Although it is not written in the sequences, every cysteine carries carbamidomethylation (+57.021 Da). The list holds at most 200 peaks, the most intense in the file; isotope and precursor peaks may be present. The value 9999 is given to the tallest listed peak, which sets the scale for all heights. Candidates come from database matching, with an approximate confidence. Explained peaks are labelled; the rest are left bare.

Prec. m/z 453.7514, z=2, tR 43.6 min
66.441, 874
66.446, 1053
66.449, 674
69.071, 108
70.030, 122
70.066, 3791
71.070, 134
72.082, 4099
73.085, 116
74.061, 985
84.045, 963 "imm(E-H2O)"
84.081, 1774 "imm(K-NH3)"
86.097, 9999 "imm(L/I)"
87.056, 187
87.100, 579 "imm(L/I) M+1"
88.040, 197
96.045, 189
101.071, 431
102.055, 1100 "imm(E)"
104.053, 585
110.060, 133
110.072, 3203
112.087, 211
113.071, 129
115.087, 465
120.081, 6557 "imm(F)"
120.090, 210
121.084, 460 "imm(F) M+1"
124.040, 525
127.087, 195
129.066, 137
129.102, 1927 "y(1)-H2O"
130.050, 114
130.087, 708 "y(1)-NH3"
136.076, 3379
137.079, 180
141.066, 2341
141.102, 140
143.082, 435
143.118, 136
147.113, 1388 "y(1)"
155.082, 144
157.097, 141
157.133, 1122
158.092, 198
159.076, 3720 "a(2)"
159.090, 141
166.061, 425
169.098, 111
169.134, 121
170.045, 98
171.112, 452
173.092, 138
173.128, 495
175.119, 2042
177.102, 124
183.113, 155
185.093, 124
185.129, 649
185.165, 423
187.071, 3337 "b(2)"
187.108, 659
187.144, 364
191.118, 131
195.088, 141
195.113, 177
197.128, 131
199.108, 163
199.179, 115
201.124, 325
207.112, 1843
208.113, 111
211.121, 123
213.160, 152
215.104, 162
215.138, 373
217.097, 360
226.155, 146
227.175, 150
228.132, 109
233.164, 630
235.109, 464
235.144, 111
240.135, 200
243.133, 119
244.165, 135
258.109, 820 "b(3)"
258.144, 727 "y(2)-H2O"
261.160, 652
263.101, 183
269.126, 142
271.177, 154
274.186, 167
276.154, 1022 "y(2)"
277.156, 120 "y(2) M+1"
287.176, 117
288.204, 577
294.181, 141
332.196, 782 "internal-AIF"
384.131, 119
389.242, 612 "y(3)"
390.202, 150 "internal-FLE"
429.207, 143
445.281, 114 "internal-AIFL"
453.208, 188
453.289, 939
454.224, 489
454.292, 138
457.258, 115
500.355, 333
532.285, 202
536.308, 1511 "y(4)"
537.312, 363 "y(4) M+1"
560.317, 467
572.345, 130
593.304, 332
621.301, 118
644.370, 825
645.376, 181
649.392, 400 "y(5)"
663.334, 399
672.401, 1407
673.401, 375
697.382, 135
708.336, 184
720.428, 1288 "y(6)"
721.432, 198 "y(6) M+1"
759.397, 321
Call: GEAIFLEK
Estimated confidence: 99%
Mods: none
Theoretical neutral mass: 905.4858 Da
Precursor error: +2.7 ppm
Bond coverage: 6 of 7
Protein match: Membrane protein (MXAN_4075, Q1D520)
Residues: 1138-1145
Residues the ladder does not order: G1-E2

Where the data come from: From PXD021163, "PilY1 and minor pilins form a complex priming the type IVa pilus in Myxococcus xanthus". Origin (species): Myxococcus xanthus DK 1622. Conditions of this sample: strain: DK1622 derivative. Digestion of the proteins employed trypsin. Instrument used: Q Exactive.